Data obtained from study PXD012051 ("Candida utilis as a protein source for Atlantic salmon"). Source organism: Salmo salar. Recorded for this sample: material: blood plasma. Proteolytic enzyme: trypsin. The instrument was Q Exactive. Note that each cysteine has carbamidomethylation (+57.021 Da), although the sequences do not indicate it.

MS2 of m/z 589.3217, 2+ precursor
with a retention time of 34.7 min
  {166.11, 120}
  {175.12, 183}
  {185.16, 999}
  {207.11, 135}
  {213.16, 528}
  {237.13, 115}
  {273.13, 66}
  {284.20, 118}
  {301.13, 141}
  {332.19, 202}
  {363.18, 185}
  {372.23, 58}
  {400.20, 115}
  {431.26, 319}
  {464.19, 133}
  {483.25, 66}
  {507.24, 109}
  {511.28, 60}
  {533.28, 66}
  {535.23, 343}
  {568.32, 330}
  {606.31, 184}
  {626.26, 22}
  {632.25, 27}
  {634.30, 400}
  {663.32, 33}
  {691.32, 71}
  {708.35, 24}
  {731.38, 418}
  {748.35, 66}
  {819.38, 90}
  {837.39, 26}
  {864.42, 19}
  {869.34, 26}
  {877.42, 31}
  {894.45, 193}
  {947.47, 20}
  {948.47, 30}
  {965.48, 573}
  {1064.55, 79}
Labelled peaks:
a2 185.16
b2 213.16
int HV 237.13
int YH-CO 273.13
b3 284.20
int YH 301.13
y3 332.19
int YHV 400.20
y4 431.26
int YYH 464.19
y8^2 483.25
int AYYH 535.23
y5 568.32
y6 731.38
y7-NH3 877.42
y7 894.45
y8 965.48
y9 1064.55
Putative IDs:
#1 IVAYYHVGQK (confidence 0.99)
Calculated mass: 1176.6291 Da
Precursor error: -0.3 ppm
Intensity explained: 71%
Precursor neutral mass: 1176.629 Da